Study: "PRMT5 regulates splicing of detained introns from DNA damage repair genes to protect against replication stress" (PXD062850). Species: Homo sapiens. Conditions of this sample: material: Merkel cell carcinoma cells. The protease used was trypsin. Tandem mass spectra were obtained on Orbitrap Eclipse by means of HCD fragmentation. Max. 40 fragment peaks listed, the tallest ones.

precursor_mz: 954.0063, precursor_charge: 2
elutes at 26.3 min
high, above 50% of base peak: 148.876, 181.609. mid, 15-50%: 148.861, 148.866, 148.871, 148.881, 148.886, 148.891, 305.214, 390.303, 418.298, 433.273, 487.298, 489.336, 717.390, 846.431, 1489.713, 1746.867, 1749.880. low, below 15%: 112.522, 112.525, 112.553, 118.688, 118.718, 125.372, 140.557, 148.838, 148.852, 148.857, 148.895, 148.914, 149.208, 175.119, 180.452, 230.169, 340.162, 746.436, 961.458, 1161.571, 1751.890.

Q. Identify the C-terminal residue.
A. That is arginine (R).

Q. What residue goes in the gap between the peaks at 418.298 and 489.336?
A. The difference is 71.038, which corresponds to alanine (A), residue mass 71.037.

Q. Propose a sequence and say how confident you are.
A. [+304.2071]-IAQETVDETEIAQR
Chance of being right: 0.99

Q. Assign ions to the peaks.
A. y1 (175.119) | tag ion (305.214) | a1 (390.303) | b1 (418.298) | y4 (487.298) | b2 (489.336) | y6 (717.390) | b4 (746.436) | y7 (846.431) | y8 (961.458) | y10 (1161.571) | y13 (1489.713)